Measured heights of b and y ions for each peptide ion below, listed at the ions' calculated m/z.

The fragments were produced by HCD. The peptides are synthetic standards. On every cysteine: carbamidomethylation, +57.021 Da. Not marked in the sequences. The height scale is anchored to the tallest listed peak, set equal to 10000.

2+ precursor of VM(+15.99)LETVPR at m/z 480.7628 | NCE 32
(175.119 300) (y1)
(247.111 2600) (b2)
(272.172 1300) (y2)
(360.195 400) (b3)
(371.240 400) (y3)
(431.229 400) (y7++)
(472.288 2800) (y4)
(601.330 3799) (y5)
(714.414 10000) (y6)
(861.450 900) (y7)

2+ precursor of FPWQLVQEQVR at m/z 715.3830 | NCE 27
(175.119 1200) (y1)
(245.128 3101) (b2)
(274.187 600) (y2)
(402.246 1200) (y3)
(431.208 2200) (b3)
(500.283 200) (y8++)
(531.289 2200) (y4)
(559.266 2500) (b4)
(593.322 2500) (y9++)
(641.849 10000) (y10++)
(659.347 5601) (y5)
(672.350 1801) (b5)
(758.416 7402) (y6)
(771.419 1200) (b6)
(871.500 8301) (y7)
(899.477 500) (b7)
(999.558 6201) (y8)
(1028.520 300) (b8)
(1156.579 200) (b9)
(1185.637 5698) (y9)
(1255.647 200) (b10)
(1282.690 400) (y10)

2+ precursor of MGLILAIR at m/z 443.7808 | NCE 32
(175.119 2200) (y1)
(189.069 5098) (b2)
(288.203 700) (y2)
(302.153 4500) (b3)
(359.240 3000) (y3)
(472.324 10000) (y4)
(585.408 7798) (y5)
(698.492 2100) (y6)
(755.514 9102) (y7)

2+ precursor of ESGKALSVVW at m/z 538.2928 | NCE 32
(205.097 10000) (y1)
(304.166 2700) (y2)
(402.198 400) (b4)
(473.235 900) (b5)
(586.320 1600) (b6)
(673.352 1100) (b7)
(772.420 3601) (b8)
(859.504 200) (y8)
(871.488 1400) (b9)